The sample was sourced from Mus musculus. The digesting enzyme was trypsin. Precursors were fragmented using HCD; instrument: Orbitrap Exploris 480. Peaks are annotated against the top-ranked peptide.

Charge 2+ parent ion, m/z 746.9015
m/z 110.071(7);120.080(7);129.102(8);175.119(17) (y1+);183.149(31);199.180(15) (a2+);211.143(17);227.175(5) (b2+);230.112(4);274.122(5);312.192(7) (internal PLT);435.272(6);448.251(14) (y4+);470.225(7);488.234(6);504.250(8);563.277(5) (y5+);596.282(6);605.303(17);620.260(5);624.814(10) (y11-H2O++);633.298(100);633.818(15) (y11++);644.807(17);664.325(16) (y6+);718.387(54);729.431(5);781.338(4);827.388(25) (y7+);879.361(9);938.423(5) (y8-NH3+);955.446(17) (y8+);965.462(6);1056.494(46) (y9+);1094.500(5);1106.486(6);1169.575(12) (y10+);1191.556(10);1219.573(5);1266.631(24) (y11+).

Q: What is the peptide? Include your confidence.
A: LLPLTQYTDSSVR
Reliability: 99%

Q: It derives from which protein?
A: Protein HGH1 homolog (Hgh1, Q8C3I8), residues 211 to 223.

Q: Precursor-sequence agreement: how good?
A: The error is -3.3 ppm relative to the theoretical m/z of 746.9039.

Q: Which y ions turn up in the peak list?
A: y1, y4, y5, y6, y7, y8, y9, y10 and y11.

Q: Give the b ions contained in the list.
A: b2.